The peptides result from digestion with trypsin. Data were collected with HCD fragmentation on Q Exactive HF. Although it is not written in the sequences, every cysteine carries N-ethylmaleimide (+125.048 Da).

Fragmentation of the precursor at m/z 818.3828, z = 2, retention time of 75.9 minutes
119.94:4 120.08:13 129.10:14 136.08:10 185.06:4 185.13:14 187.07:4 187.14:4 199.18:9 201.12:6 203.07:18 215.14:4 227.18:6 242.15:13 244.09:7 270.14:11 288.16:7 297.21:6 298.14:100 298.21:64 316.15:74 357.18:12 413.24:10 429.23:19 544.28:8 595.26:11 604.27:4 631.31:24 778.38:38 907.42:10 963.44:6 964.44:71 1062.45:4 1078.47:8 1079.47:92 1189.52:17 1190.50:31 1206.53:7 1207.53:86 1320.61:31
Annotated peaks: 185.13 (y1 +R[+10.0083]), 298.21 (y2 +L), 413.24 (y3 +D), 544.28 (y4 +M), 631.31 (y5 +S), 778.38 (y6 +F), 907.42 (y7 +E), 964.44 (y8 +G), 1079.47 (y9 +D), 1207.53 (y10 +Q), 604.27 (y10++), 1320.61 (y11 +L), 203.07 (b2 +DS), 316.15 (b3 +L), 429.23 (b4 +L), 1062.45 (y9-NH3), 1189.52 (y10-H2O), 1190.50 (y10-NH3), 595.26 (y10-H2O++), 185.06 (b2-H2O), 298.14 (b3-H2O), 288.16 (a3), 187.07 (int GE), 199.18 (int LL-CO), 201.12 (int SL), 227.18 (int LL), 242.15 (int LQ), 244.09 (int QD), 357.18 (int LQD), 120.08 (immonium F)
Sequence: DSLLQDGEFSMDLR[+10.0083] (prob. 99%)
Calculated monoisotopic mass: 1634.7486 Da | Explained intensity: 91% | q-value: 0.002